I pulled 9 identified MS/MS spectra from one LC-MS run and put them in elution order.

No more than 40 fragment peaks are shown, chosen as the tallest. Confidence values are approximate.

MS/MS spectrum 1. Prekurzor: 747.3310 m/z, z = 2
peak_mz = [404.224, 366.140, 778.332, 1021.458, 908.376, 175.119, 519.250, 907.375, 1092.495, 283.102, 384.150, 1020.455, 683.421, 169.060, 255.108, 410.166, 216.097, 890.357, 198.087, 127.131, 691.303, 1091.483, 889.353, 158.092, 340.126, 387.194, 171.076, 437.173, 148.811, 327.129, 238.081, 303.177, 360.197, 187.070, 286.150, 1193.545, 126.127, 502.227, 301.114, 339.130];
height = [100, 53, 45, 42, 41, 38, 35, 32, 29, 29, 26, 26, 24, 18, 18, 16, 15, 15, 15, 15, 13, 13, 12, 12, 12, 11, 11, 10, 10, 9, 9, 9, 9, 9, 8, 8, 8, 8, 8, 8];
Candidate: EGNTALESGDDTGAR as its M+1 isotope
Confidence: confident, 99%
Calculated mass: 1491.6437 Da
Residues the ladder does not order: E1-G2, G9-D10, G13-A14
Peak assignments: y(1)-NH3 at 158.092, b(2)-H2O at 169.060, y(1) at 175.119, b(2) at 187.070, internal NT-H2O at 198.087, internal NT at 216.097, b(3)-H2O at 283.102, y(3)-NH3 at 286.150, b(3) at 301.114, y(3) at 303.177, b(4)-H2O at 384.150, y(4)-NH3 at 387.194, y(4) at 404.224, y(5)-NH3 at 502.227, y(5) at 519.250, y(7) at 691.303, y(8) at 778.332, y(9)-H2O at 889.353, y(9)-H2O M+1 at 890.357, y(9) at 907.375, y(9) M+1 at 908.376, y(10) at 1020.455, y(10) M+1 at 1021.458, y(11) at 1091.483, y(11) M+1 at 1092.495

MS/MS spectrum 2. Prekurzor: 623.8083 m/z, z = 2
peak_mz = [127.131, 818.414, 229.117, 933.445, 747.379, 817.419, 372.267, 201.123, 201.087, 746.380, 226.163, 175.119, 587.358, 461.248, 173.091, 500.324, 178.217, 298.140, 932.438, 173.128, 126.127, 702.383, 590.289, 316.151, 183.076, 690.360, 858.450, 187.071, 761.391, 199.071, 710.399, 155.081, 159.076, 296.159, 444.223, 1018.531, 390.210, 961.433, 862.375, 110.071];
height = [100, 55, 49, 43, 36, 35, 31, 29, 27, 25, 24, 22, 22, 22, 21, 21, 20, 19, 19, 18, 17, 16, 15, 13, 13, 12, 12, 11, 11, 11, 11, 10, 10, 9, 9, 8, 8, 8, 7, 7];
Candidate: EAIDAGVEAGSAR as its M+1 isotope
Confidence: confident, 99%
Calculated mass: 1244.5997 Da
Residues the ladder does not order: E1-A2, G6-V7, G10-A12
Peak assignments: a(2) at 173.091, y(1) at 175.119, b(2)-H2O at 183.076, b(2) at 201.087, b(3)-H2O at 296.159, y(4) at 390.210, y(5)-NH3 at 444.223, y(5) at 461.248, y(6) at 590.289, y(8) at 746.380, y(8) M+1 at 747.379, y(9) at 817.419, y(10) at 932.438, y(10) M+1 at 933.445

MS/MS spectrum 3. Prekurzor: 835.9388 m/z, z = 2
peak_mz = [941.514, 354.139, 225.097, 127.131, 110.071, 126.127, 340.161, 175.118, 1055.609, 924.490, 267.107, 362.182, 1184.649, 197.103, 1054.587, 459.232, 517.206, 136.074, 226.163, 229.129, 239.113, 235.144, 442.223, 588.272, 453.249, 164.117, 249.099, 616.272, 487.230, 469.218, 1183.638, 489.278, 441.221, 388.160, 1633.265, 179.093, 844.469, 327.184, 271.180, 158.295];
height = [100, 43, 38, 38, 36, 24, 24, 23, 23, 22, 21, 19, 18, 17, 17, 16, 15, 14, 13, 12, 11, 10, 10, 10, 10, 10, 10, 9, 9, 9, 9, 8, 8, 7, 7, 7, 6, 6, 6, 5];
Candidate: VYSHEIPGGQLSNLR as its M+1 isotope
Confidence: confident, 99%
Calculated mass: 1668.8584 Da
Residues the ladder does not order: V1-H4, G9-L11, S12-L14
Peak assignments: Imm-H at 110.071, Imm-Y at 136.074, y(1) at 175.118, internal SH-CO at 197.103, internal SH at 225.097, a(2) at 235.144, internal HE-CO at 239.113, internal HE-H2O at 249.099, internal HE at 267.107, y(2)-NH3 at 271.180, internal PGGQ at 340.161, internal SHE at 354.139, internal YSH at 388.160, b(8)^2 at 442.223, a(4) at 459.232, b(4)-H2O at 469.218, b(4) at 487.230, y(4) at 489.278, internal YSHE at 517.206, b(5) at 616.272, y(8) at 844.469, y(9)-NH3 at 924.490, y(9) at 941.514, y(10) at 1054.587, y(11) at 1183.638, y(11) M+1 at 1184.649

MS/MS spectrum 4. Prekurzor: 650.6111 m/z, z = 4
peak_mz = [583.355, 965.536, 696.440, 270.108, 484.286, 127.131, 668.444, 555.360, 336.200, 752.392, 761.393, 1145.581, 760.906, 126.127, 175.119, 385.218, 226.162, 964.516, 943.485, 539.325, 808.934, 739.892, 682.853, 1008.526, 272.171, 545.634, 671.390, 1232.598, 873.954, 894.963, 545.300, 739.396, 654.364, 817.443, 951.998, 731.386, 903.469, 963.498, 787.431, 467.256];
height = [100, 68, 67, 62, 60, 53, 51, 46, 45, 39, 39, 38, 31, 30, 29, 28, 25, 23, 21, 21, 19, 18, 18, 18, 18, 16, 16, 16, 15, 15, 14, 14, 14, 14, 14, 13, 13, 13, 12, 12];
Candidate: RVEVVLPGDLGGGPARPAADATARPR as its M+1 isotope
Confidence: probable, 90%
Calculated mass: 2597.4150 Da
Residues the ladder does not order: R1-E3, G8-D9, G11-R16, P17-D20, A21-R24
Peak assignments: y(1) at 175.119, internal PGD at 270.108, y(2) at 272.171, y(6)^2 at 336.200, b(3) at 385.218, b(4)-NH3 at 467.256, b(4) at 484.286, y(17)^3 at 545.300, y(17)^3 M+1 at 545.634, a(5) at 555.360, b(5) at 583.355, y(6)-NH3 at 654.364, a(6) at 668.444, y(6) at 671.390, b(6) at 696.440, y(16)-NH3^2 at 752.392, y(16)^2 at 760.906, b(16)^2 at 787.431, y(17)-NH3^2 at 808.934, y(17)^2 at 817.443, y(19)-NH3^2 at 894.963, y(19)^2 at 903.469, y(20)-NH3^2 at 943.485, y(20)^2 at 951.998, b(20)^2 at 964.516, b(9) at 965.536, y(21)^2 at 1008.526

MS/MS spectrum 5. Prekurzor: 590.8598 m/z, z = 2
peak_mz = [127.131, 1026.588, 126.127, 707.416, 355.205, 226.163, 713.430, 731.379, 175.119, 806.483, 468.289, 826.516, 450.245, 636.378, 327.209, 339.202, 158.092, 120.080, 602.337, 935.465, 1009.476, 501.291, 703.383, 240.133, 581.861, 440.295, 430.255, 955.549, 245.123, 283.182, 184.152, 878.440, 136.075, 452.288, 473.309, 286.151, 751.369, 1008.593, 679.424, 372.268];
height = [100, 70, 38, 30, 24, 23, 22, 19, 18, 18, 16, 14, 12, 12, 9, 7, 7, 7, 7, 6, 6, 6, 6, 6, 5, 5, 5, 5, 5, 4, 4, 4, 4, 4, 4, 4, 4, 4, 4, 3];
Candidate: PKELPAAVISR
Confidence: probable, 90%
Calculated mass: 1179.6976 Da
Mass error: +6.3 ppm
Residues the ladder does not order: P1-K2, P5-A6, I9-S10
Peak assignments: y(1)-NH3 at 158.092, y(1) at 175.119, y(2)-NH3 at 245.123, a(3) at 327.209, internal PAAV at 339.202, b(3) at 355.205, internal PAAVI at 452.288, b(4) at 468.289, prec-H2O^2 at 581.861, b(6) at 636.378, b(7) at 707.416, y(7) at 713.430, b(8) at 806.483, y(8) at 826.516, y(9) at 955.549

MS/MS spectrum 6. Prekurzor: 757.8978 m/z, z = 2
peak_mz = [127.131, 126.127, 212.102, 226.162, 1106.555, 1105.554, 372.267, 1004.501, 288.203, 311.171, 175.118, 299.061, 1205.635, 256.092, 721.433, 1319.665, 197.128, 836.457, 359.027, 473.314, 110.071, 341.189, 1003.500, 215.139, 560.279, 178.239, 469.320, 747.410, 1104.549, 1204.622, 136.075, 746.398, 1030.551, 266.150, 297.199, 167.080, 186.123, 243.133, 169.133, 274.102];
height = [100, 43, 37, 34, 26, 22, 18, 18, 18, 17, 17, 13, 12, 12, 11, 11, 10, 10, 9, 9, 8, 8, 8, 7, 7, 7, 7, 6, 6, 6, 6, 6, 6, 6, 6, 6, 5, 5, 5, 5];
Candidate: VPNVTGAESELEIR as its M+1 isotope
Confidence: confident, 99%
Calculated mass: 1512.7784 Da
Residues the ladder does not order: V1-P2, G6-E8, S9-E12
Peak assignments: a(2) at 169.133, y(1) at 175.118, b(2) at 197.128, y(2) at 288.203, b(3) at 311.171, y(6) at 746.398, y(9) at 1003.500, y(9) M+1 at 1004.501, y(10) at 1104.549, y(10) M+1 at 1105.554, y(10) M+2 at 1106.555

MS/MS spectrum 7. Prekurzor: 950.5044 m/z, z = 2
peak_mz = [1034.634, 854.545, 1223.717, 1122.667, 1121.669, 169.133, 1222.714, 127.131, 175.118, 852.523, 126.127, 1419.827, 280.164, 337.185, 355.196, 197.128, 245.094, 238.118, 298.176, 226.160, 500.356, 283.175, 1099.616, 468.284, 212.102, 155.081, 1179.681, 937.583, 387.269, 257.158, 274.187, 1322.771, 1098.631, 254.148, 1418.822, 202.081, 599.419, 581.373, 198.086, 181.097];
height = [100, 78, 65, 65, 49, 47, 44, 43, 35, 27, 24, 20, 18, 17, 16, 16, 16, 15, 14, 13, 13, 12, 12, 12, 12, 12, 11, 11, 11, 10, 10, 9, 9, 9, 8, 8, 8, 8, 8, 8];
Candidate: GASSGGPVTSPM(ox)PGTVLLVR as its M+1 isotope
Confidence: probable, 90%
Calculated mass: 1897.9931 Da
Residues the ladder does not order: G1-S10, P11-M12, P13-T15
Peak assignments: y(1) at 175.118, b(3)-H2O at 198.086, y(2)-NH3 at 257.158, y(2) at 274.187, y(3) at 387.269, y(4) at 500.356, y(5) at 599.419, y(8) at 854.545, y(9)-CH4SO at 937.583, y(10)-CH4SO at 1034.634, y(10) at 1098.631, y(11)-CH4SO at 1121.669, y(11)-CH4SO M+1 at 1122.667, y(12)-CH4SO at 1222.714, y(12)-CH4SO M+1 at 1223.717

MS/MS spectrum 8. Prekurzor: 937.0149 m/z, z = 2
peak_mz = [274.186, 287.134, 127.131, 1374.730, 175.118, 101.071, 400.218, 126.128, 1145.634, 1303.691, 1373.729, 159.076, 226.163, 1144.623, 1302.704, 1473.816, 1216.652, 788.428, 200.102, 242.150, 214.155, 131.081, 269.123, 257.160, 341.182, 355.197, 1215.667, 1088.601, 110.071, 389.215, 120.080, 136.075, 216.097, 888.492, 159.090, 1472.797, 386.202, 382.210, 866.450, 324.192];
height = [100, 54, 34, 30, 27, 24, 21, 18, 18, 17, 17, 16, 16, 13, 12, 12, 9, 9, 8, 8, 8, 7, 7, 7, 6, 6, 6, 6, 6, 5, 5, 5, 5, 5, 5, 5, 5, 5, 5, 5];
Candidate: SAQLVASAGSLVSQALDVR as its M+1 isotope
Confidence: confident, 99%
Calculated mass: 1871.0112 Da
Residues the ladder does not order: S1-A2, G9-V12, S13-L16
Peak assignments: Imm-Q at 101.071, a(2) at 131.081, b(2) at 159.076, y(1) at 175.118, internal AQ at 200.102, internal QL-CO at 214.155, internal SQ at 216.097, internal QL at 242.150, y(2)-NH3 at 257.160, b(3)-H2O at 269.123, y(2) at 274.186, b(3) at 287.134, b(4)-H2O at 382.210, internal VSQA at 386.202, y(3) at 389.215, b(4) at 400.218, y(7) at 788.428, y(11) at 1144.623, y(11) M+1 at 1145.634, y(12) at 1215.667, y(13) at 1302.704, y(14) at 1373.729, y(14) M+1 at 1374.730, y(15) at 1472.797

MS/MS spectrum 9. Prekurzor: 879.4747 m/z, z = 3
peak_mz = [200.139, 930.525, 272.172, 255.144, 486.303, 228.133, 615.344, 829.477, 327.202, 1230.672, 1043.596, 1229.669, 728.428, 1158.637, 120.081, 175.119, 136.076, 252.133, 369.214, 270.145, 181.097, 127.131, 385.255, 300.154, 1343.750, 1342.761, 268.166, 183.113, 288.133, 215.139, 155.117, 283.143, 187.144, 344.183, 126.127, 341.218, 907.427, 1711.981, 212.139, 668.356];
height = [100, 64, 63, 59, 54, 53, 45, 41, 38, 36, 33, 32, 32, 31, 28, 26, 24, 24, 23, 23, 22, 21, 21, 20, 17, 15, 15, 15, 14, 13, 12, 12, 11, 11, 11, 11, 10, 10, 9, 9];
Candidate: NLVGTFYEPTAVLADLTTLETLPR as its M+2 isotope
Confidence: confident, 99%
Calculated mass: 2633.3952 Da
Residues the ladder does not order: N1-L2, G4-V12, D15-L16
Peak assignments: Imm-F at 120.081, Imm-Y at 136.076, y(1) at 175.119, internal LT-CO at 187.144, a(2) at 200.139, internal LT at 215.139, b(2) at 228.133, internal PTA-H2O at 252.133, y(2)-NH3 at 255.144, internal PTA at 270.145, y(2) at 272.172, internal LAD at 300.154, b(3) at 327.202, internal TLE at 344.183, internal PTAV at 369.214, y(3) at 385.255, y(4) at 486.303, y(5) at 615.344, y(6) at 728.428, y(7) at 829.477, b(8)-NH3 at 907.427, y(8) at 930.525, y(10) at 1158.637, y(11) at 1229.669, y(11) M+1 at 1230.672, y(12) at 1342.761

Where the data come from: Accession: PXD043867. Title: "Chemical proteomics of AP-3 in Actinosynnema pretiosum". Species: Actinosynnema pretiosum. The study asks which proteins of the ansamitocin P-3 (AP-3) producer Actinosynnema pretiosum bind its own product. Cell lysates were photo-crosslinked with an AP-3-derived diazirine-alkyne probe (QG-YNE) or a control probe lacking AP-3 (dead-YNE), enriched on streptavidin, and compared by TMT 2-plex in three assays with different UV exposure times. Sample conditions: strain: ATCC 31280; material: mycelium cell lysate; genotype: wild type; extract: photoaffinity probe pull-down, streptavidin enrichment; tmt mix: dead-YNE control probe (126) and QG-YNE AP-3 probe (127). Enzyme: trypsin. MS instrument: Orbitrap Fusion Lumos | fragmentation: HCD.